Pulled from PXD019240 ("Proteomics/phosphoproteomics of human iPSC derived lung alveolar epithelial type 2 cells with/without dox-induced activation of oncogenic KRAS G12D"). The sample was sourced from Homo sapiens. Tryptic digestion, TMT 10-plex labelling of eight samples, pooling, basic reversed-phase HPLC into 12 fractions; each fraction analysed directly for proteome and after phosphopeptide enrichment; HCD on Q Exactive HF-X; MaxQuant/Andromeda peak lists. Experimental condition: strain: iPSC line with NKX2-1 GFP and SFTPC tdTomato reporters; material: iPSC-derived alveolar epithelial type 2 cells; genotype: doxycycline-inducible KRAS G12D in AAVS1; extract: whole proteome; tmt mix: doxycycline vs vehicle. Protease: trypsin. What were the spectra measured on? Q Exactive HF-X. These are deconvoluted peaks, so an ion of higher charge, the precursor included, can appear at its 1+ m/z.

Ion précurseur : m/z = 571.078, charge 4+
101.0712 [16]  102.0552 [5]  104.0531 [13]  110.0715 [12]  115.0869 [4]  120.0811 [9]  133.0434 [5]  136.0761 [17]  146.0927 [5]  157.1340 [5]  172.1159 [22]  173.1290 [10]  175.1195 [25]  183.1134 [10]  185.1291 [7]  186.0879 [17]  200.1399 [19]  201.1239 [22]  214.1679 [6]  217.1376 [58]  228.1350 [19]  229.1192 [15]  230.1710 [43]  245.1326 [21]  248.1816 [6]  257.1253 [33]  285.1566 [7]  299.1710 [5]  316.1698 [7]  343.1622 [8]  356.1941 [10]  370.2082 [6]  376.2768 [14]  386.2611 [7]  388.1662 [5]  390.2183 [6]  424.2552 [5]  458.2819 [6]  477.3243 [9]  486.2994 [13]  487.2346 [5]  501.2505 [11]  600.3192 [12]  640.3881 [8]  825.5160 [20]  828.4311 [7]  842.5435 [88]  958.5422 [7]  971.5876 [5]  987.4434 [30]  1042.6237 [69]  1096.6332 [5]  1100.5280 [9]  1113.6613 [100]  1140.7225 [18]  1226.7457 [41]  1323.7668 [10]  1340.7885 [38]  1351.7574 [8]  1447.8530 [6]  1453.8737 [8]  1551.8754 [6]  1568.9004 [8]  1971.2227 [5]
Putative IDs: {"MIAGQVLDINLAAEPK[+229.1629]VNR": 0.99}
Formula: C97[13C]4H174N27[15N]O29S
Theoretical neutral mass: 2280.2827 Da
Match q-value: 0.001
Organism: Homo sapiens
Measured neutral mass: 2280.283 Da
Peaks accounted for:
mz,ion
101.0712,Q immonium
102.0552,E immonium
104.0531,M immonium
157.1340,internal IA-CO
175.1195,y1
185.1291,internal IA
186.0879,internal GQ
200.1399,internal QV-CO
201.1239,internal LD-CO
217.1376,a2
228.1350,internal QV
229.1192,internal LD
230.1710,cleaved tag
245.1326,b2
257.1253,internal AGQ
285.1566,internal GQV
299.1710,internal NLA
316.1698,b3
343.1622,internal DIN
356.1941,internal AGQV
370.2082,internal IAGQ
486.2994,y6++
501.2505,b5
600.3192,b6
825.5160,y5-NH3
828.4311,b8
842.5435,y5
971.5876,y6
1042.6237,y7
1096.6332,y8-NH3
1113.6613,y8
1226.7457,y9
1323.7668,y10-NH3
1340.7885,y10
1453.8737,y11
1551.8754,y12-NH3
1568.9004,y12